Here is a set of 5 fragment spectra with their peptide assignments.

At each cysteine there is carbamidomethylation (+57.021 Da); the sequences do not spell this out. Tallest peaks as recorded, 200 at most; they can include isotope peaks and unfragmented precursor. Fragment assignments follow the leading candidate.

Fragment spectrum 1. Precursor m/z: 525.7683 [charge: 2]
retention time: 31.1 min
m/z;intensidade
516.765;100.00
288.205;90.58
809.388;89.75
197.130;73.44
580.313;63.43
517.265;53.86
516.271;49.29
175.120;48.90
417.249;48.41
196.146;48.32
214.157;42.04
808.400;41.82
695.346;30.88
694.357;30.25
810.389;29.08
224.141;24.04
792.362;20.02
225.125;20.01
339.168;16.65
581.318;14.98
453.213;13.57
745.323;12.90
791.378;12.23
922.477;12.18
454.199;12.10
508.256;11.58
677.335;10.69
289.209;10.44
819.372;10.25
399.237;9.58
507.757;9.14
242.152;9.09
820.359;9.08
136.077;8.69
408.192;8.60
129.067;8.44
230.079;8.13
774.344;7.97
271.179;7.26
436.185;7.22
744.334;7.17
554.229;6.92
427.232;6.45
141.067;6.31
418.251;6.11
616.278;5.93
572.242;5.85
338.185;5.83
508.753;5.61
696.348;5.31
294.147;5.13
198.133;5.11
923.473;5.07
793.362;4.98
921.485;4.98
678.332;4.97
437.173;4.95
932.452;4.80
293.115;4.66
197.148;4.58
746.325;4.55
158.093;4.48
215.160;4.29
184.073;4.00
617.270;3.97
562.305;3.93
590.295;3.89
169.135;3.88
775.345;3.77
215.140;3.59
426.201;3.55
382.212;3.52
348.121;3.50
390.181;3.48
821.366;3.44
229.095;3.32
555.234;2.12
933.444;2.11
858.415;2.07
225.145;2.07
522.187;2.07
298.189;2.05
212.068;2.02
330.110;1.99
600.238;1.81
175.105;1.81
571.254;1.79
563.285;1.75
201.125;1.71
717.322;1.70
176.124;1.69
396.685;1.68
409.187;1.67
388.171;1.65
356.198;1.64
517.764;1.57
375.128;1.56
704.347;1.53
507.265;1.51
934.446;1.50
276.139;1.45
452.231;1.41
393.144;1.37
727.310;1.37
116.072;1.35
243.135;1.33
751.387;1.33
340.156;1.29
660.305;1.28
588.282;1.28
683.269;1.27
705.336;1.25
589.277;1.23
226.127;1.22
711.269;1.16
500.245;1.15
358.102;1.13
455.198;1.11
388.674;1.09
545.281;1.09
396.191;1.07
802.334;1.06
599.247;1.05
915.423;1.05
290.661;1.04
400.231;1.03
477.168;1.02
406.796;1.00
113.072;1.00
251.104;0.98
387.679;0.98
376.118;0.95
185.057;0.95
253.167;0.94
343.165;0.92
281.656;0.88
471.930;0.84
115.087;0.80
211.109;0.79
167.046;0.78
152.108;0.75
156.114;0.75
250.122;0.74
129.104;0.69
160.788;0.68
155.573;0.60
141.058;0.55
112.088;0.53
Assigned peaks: 112.088 imm R-NH3, 136.077 imm Y, 158.093 y_1-NH3, 175.120 y_1, 176.124 y_1 iso1, 214.157 a_2, 215.140 internal-EI-CO, 215.160 a_2 iso1, 224.141 b_2-H2O, 225.125 b_2-NH3, 225.145 b_2-H2O iso1, 226.127 b_2-NH3 iso1, 230.079 internal-NN(deam), 242.152 b_2, 243.135 internal-EI, 271.179 y_2-NH3, 281.656 y_4-H2O^2, 288.205 y_2, 289.209 y_2 iso1, 290.661 y_4^2, 293.115 internal-YE, 338.185 b_3-H2O, 339.168 b_3-NH3, 343.165 internal-LNN(deam), 356.198 b_3, 393.144 internal-NN(deam)Y, 396.191 y_6-H2O^2, 396.685 y_6-NH3^2, 399.237 y_3-H2O, 417.249 y_3, 418.251 y_3 iso1, 453.213 b_4-H2O, 454.199 b_4-NH3, 455.198 b_4-NH3 iso1, 516.765 precursor-H2O^2, 517.265 precursor-H2O^2 iso1, 517.764 precursor-H2O^2 iso2, 522.187 internal-NN(deam)YE, 562.305 y_4-H2O, 563.285 y_4-NH3, 580.313 y_4, 581.318 y_4 iso1, 616.278 b_5-H2O, 617.270 b_5-NH3, 677.335 y_5-H2O, 678.332 y_5-H2O iso1, 695.346 y_5, 696.348 y_5 iso1, 745.323 b_6-H2O, 746.325 b_6-H2O iso1, 791.378 y_6-H2O, 792.362 y_6-NH3, 793.362 y_6-NH3 iso1, 809.388 y_6, 810.389 y_6 iso1, 858.415 b_7-H2O, 922.477 y_7, 923.473 y_7 iso1
Suggested sequence: QLNN(deam)YEIR
Probability: 90%
Alternatives: QLN(deam)NYEIR (10%)
The site of the modification is ambiguous.
PTMs: deamidation on N4; Source protein: APOBEC1 complementation factor (A1CF, Q9NQ94); Residues: 115-122; Observed mass: 1049.522 Da; Residues whose order the peaks leave open: none

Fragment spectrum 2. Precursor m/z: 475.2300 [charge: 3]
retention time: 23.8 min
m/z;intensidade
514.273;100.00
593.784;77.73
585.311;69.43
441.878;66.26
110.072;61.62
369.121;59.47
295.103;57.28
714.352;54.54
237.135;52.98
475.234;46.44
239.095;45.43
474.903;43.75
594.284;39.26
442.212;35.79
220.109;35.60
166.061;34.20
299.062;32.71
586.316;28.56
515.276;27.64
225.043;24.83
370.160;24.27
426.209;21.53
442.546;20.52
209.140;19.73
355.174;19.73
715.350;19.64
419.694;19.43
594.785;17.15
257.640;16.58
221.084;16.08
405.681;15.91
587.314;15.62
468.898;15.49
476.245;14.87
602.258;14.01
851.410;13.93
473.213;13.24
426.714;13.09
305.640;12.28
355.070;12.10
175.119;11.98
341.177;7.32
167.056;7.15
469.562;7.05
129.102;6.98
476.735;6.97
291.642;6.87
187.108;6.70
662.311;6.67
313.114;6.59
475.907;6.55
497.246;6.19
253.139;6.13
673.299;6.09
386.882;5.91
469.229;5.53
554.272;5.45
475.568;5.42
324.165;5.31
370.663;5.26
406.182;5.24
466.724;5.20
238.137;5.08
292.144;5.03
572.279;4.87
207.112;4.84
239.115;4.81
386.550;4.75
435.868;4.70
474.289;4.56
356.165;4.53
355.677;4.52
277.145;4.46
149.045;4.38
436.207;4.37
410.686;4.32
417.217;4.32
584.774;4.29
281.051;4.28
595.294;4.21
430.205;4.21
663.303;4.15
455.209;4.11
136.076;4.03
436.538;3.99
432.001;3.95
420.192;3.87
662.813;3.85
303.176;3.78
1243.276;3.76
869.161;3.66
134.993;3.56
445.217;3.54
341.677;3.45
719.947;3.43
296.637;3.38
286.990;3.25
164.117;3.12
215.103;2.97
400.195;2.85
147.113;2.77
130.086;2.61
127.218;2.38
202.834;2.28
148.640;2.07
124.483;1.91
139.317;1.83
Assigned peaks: 110.072 imm H, 175.119 y_1, 209.140 a_2, 237.135 b_2, 238.137 b_2 iso1, 239.115 internal-TH, 257.640 y_4^2, 303.176 y_2, 324.165 b_3, 355.174 b_6^2, 355.677 b_6^2 iso1, 400.195 y_3-NH3, 410.686 b_7-H2O^2, 417.217 y_3, 419.694 b_7^2, 420.192 b_7^2 iso1, 426.209 y_7^2, 426.714 y_7^2 iso1, 441.878 y_11^3, 442.212 y_11^3 iso1, 442.546 y_11^3 iso2, 455.209 b_8^2, 468.898 precursor-H2O^3, 469.229 precursor-H2O^3 iso1, 469.562 precursor-H2O^3 iso2, 473.213 internal-HSFT, 474.903 precursor^3, 475.234 precursor^3 iso1, 475.568 precursor^3 iso2, 475.907 precursor^3 iso3, 497.246 y_4-NH3, 514.273 y_4, 515.276 y_4 iso1, 554.272 b_5-H2O, 572.279 b_5, 584.774 y_10-H2O^2, 585.311 y_5, 586.316 y_5 iso1, 587.314 y_5 iso2, 593.784 y_10^2, 594.284 y_10^2 iso1, 594.785 y_10^2 iso2, 662.311 y_11^2, 662.813 y_11^2 iso1, 714.352 y_6, 715.350 y_6 iso1, 851.410 y_7
Suggested sequence: VHSFTHEAPNQR via the M+1 peak
Probability: 90%
PTMs: none; Source protein: tRNA (34-2'-O)-methyltransferase regulator WDR6 (WDR6, Q9NNW5); Residues: 916-927; Observed mass: 1422.668 Da (M+1 peak); Residues whose order the peaks leave open: F4-T5

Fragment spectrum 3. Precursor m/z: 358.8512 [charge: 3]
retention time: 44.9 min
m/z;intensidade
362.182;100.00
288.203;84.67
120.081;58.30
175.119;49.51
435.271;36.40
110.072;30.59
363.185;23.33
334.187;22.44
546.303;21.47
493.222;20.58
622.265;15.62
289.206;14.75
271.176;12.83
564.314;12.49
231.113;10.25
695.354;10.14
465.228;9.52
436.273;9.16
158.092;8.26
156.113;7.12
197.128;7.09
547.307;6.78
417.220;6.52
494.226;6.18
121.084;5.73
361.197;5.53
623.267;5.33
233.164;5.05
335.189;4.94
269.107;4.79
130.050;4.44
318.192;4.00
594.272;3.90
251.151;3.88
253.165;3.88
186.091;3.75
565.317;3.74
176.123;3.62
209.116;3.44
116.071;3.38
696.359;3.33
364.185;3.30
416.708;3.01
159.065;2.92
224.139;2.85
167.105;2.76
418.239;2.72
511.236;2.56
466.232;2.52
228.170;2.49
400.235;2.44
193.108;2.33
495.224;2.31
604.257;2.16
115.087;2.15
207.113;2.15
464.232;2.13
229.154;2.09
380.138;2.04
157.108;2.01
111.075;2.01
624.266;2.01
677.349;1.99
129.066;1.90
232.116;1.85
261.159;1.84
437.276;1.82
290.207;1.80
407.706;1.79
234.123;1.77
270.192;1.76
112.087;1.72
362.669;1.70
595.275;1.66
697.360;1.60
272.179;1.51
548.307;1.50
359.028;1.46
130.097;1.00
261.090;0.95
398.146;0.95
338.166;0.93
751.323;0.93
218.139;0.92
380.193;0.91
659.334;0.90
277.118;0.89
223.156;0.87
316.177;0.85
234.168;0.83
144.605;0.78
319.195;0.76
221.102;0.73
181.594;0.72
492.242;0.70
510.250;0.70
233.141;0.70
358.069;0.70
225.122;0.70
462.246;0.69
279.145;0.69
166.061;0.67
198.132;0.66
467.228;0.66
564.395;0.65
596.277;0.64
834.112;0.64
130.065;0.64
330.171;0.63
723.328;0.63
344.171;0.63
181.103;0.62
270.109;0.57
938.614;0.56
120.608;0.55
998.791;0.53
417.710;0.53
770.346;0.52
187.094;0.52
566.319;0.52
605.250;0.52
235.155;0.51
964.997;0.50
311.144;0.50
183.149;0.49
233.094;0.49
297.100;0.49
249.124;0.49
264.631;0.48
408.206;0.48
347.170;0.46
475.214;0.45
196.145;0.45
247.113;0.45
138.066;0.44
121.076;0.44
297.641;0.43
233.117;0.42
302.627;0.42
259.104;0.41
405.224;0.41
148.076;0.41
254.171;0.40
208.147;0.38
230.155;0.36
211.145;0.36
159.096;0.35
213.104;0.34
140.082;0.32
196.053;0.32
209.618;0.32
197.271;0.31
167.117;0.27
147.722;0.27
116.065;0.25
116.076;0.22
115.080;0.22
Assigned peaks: 110.072 imm H, 111.075 imm H iso1, 112.087 imm R-NH3, 120.081 imm F, 121.084 imm F iso1, 144.605 y_2^2, 157.108 y_1-H2O, 158.092 y_1-NH3, 159.096 y_1-NH3 iso1, 175.119 y_1, 176.123 y_1 iso1, 181.594 b_3-H2O^2, 218.139 y_3^2, 223.156 internal-LH-CO, 225.122 b_2-H2O, 233.094 internal-ME-CO, 233.164 internal-FL-CO, 234.168 internal-FL-CO iso1, 247.113 b_4-H2O^2, 249.124 internal-EF-CO, 251.151 internal-LH, 261.090 internal-ME, 261.159 internal-FL, 269.107 internal-HM, 270.109 internal-HM iso1, 270.192 y_2-H2O, 271.176 y_2-NH3, 272.179 y_2-NH3 iso1, 277.118 internal-EF, 288.203 y_2, 289.206 y_2 iso1, 290.207 y_2 iso2, 362.182 b_3-H2O, 363.185 b_3-H2O iso1, 364.185 b_3-H2O iso2, 380.138 internal-HME-H2O, 380.193 b_3, 398.146 internal-HME, 407.706 y_6-H2O^2, 408.206 y_6-H2O^2 iso1, 416.708 y_6^2, 435.271 y_3, 436.273 y_3 iso1, 437.276 y_3 iso2, 493.222 b_4-H2O, 494.226 b_4-H2O iso1, 511.236 b_4, 546.303 y_4-H2O, 547.307 y_4-H2O iso1, 548.307 y_4-H2O iso2, 564.314 y_4, 565.317 y_4 iso1, 566.319 y_4 iso2, 622.265 b_5-H2O, 623.267 b_5-H2O iso1, 624.266 b_5-H2O iso2, 677.349 y_5-H2O, 695.354 y_5, 696.359 y_5 iso1, 697.360 y_5 iso2
Suggested sequence: Q(deam)LHMEFLR
Probability: 99%
PTMs: deamidation on Q1; Source protein: S-methylmethionine--homocysteine S-methyltransferase BHMT2 (BHMT2, Q9H2M3); Residues: 58-65; Observed mass: 1073.532 Da; Residues whose order the peaks leave open: Q1-L2

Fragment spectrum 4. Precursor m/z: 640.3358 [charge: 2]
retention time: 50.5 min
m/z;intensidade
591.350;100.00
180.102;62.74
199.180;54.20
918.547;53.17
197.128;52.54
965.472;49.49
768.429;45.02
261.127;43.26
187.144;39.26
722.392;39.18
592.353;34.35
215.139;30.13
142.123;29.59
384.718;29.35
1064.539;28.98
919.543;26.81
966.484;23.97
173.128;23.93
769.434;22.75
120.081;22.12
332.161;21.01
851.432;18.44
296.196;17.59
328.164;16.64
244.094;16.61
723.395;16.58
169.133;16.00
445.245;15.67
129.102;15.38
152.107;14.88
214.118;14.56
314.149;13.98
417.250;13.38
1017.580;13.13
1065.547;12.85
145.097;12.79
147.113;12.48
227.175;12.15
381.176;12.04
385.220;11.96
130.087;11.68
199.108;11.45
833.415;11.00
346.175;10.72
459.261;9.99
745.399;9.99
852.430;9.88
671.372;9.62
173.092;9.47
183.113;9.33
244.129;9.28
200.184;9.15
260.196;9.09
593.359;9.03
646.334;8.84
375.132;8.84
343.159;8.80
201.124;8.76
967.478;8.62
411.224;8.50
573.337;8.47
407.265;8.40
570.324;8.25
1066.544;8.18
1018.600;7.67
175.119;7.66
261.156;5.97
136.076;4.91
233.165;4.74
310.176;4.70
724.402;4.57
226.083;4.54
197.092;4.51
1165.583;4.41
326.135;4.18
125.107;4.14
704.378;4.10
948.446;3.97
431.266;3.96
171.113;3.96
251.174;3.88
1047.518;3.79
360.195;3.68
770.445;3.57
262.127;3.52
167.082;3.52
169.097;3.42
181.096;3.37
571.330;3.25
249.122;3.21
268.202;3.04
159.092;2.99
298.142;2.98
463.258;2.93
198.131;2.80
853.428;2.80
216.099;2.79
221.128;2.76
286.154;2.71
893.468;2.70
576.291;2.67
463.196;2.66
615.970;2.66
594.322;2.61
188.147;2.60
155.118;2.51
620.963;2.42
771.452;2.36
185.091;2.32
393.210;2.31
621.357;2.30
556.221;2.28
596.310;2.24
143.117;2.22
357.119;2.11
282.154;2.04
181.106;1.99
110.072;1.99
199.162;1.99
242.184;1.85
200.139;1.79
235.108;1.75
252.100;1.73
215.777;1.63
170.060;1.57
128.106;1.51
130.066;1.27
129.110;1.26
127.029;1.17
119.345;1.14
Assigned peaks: 120.081 imm F, 129.102 y_1-H2O, 130.087 y_1-NH3, 147.113 y_1, 187.144 a_2, 188.147 a_2 iso1, 197.128 b_2-H2O, 198.131 b_2-H2O iso1, 215.139 b_2, 242.184 y_2-H2O, 260.196 y_2, 296.196 b_3-H2O, 314.149 internal-PSF-H2O, 332.161 internal-PSF, 343.159 internal-VNE, 357.119 internal-NEM-H2O, 375.132 internal-NEM, 407.265 y_3, 411.224 b_4-NH3, 445.245 internal-PSFL, 573.337 y_5-H2O, 591.350 y_5, 592.353 y_5 iso1, 593.359 y_5 iso2, 704.378 y_6-H2O, 722.392 y_6, 723.395 y_6 iso1, 724.402 y_6 iso2, 833.415 y_7-H2O, 851.432 y_7, 852.430 y_7 iso1, 853.428 y_7 iso2, 948.446 y_8-NH3, 965.472 y_8, 1047.518 y_9-NH3, 1064.539 y_9, 1065.547 y_9 iso1, 1066.544 y_9 iso2, 1165.583 y_10
Suggested sequence: LTVNEMPSFLK via the M+1 peak
Probability: 90%
PTMs: none; Source protein: Leucine-rich repeats and immunoglobulin-like domains protein 2 (LRIG2, O94898); Residues: 596-606; Observed mass: 1278.657 Da (M+1 peak); Residues whose order the peaks leave open: P7-S8

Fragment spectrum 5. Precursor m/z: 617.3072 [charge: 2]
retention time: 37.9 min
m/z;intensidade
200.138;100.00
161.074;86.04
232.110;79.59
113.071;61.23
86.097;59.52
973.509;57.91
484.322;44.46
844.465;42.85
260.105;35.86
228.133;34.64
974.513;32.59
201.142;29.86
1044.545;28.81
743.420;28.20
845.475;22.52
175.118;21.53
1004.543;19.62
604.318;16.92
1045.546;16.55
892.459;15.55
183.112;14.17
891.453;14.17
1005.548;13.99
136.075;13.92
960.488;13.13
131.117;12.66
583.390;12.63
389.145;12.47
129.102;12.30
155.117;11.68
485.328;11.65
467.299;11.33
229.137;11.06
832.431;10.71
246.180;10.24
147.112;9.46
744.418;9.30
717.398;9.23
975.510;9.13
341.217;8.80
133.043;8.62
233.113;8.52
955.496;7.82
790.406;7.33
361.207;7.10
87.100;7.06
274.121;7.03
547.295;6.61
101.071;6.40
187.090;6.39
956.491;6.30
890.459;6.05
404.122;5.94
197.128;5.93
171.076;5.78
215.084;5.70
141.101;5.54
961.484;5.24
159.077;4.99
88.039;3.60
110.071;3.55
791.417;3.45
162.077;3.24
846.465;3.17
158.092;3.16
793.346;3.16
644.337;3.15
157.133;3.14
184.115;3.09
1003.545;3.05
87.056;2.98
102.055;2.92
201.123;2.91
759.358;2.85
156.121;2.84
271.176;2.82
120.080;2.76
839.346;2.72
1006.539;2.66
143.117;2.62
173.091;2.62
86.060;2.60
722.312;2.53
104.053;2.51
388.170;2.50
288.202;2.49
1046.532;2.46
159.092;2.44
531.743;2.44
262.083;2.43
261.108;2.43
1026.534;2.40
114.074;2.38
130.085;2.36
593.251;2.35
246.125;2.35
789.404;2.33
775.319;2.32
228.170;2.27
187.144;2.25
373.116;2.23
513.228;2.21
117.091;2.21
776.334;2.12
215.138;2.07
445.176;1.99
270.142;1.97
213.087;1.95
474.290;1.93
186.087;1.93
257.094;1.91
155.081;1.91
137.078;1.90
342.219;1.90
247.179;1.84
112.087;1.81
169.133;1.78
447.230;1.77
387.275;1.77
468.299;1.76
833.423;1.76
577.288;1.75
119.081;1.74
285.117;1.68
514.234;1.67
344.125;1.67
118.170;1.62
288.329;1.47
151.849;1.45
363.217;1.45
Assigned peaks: 86.097 imm L/I, 87.100 imm L/I iso1, 102.055 imm E, 104.053 imm M, 112.087 imm R-NH3, 133.043 imm C(cam), 158.092 y_1-NH3, 175.118 y_1, 271.176 y_2-NH3, 288.202 y_2, 467.299 y_4-NH3, 468.299 y_4-NH3 iso1, 484.322 y_4, 485.328 y_4 iso1, 583.390 y_5, 743.420 y_6, 744.418 y_6 iso1, 844.465 y_7, 845.475 y_7 iso1, 955.496 y_8-H2O, 956.491 y_8-H2O iso1, 973.509 y_8, 974.513 y_8 iso1, 975.510 y_8 iso2, 1026.534 y_9-H2O, 1044.545 y_9, 1045.546 y_9 iso1
Suggested sequence: (ac)-M(ox)AETCVPVLR
Probability: 90%
PTMs: acetylation on the N-terminus and oxidation on M1; Source protein: Uromodulin (UMOD, P07911); Residues: 213-222; Observed mass: 1232.600 Da; Residues whose order the peaks leave open: P7-V8

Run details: This one is from Homo sapiens. The enzyme used for digestion was trypsin. Precursors were fragmented using HCD.